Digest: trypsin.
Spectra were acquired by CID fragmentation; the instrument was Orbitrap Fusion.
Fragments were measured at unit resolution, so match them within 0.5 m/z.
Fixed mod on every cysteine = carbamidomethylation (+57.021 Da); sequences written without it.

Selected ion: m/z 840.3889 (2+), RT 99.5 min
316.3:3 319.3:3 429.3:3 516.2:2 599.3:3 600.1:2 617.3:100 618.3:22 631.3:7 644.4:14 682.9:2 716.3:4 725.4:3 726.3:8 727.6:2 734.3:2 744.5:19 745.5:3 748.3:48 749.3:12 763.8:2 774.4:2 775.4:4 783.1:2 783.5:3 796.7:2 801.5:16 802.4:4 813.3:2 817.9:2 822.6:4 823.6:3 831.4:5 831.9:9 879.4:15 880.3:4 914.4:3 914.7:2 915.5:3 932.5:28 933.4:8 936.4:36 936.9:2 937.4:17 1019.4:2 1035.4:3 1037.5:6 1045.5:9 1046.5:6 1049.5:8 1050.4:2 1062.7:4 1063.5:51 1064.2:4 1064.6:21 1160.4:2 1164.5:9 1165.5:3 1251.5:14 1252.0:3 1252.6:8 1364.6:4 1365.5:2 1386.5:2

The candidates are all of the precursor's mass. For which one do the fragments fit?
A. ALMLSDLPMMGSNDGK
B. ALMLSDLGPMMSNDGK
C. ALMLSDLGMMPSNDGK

Answer C: ALMLSDLGMMPSNDGK. Series b and y, matched ions: 14 for A, 16 for B and 19 for C.

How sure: 0.99
Peaks accounted for: y3 at 319.3 | y6 at 617.3 | y7 at 748.3 | y8 at 879.4 | y9 at 936.4 | y10 at 1049.5 | y11 at 1164.5 | y12 at 1251.5 | y13 at 1364.6 | y13 2+ at 682.9 | b3 at 316.3 | b4 at 429.3 | b5 at 516.2 | b6 at 631.3 | b7 at 744.5 | b8 at 801.5 | b9 at 932.5 | b10 at 1063.5 | y6-H2O at 599.3 | b7-H2O at 726.3 | b8-H2O at 783.5 | b10-H2O at 1045.5 | a7 at 716.3 | precursor-H2O 2+ at 831.4 | y6 M+1 at 618.3 | b7 M+1 at 745.5 | y7 M+1 at 749.3 | b8 M+1 at 802.4 | y8 M+1 at 880.3 | b9 M+1 at 933.4 | b10-H2O M+1 at 1046.5 | y10 M+1 at 1050.4 | y11 M+1 at 1165.5 | y13 M+1 at 1365.5